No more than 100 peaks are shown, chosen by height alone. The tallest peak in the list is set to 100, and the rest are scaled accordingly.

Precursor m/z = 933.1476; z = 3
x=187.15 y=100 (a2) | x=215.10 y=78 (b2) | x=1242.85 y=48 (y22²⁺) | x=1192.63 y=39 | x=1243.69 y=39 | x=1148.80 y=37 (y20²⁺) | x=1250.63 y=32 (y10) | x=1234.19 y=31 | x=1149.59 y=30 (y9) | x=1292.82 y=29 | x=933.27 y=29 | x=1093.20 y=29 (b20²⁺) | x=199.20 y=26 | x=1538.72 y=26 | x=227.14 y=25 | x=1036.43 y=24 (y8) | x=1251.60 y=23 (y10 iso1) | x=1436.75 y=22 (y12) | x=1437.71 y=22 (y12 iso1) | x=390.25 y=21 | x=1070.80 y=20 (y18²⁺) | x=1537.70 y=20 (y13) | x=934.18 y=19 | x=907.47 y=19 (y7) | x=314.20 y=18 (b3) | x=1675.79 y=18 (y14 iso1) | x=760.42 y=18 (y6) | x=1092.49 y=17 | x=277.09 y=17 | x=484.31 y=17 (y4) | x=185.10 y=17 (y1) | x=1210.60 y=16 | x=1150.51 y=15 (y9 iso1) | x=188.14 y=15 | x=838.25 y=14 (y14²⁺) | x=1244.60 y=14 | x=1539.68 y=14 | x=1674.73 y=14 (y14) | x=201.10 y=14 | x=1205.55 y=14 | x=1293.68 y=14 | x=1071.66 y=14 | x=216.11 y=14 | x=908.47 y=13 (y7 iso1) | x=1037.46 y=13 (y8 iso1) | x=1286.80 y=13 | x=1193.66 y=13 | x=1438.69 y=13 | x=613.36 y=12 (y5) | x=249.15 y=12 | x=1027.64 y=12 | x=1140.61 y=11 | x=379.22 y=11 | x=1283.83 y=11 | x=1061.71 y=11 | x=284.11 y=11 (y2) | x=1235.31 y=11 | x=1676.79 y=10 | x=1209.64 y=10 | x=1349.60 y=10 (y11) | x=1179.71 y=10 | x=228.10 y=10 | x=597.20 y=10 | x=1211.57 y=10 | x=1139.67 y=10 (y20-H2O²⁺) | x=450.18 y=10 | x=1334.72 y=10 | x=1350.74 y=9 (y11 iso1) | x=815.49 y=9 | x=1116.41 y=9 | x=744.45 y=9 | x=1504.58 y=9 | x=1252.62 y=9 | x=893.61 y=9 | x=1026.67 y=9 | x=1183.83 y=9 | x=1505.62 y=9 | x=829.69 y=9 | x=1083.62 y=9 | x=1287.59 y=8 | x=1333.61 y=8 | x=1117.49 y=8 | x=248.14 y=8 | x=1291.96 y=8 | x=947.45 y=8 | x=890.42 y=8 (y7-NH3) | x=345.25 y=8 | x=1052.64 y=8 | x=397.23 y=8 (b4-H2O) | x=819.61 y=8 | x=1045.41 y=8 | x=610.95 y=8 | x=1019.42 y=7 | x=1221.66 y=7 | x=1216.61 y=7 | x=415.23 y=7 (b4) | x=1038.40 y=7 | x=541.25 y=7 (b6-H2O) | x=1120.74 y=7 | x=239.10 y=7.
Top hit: TLVTSGVSSYQHTSVTLEFFETVVR[+10.0083]
Confidence in the match: 99%
Modifications: a heavy SILAC label on R25 | Elemental formula: C119[13C]6H195N27[15N]4O41 | Monoisotopic mass: 2796.4209 Da | Intensity explained: 46% | Organism: Homo sapiens | Precursor neutral mass: 2796.421 Da

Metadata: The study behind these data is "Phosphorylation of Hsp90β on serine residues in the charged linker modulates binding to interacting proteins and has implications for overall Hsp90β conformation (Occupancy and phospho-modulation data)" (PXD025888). Species: Homo sapiens. Acquisition instrument: Orbitrap Fusion. The fragment scans are low resolution (about ±0.5 m/z).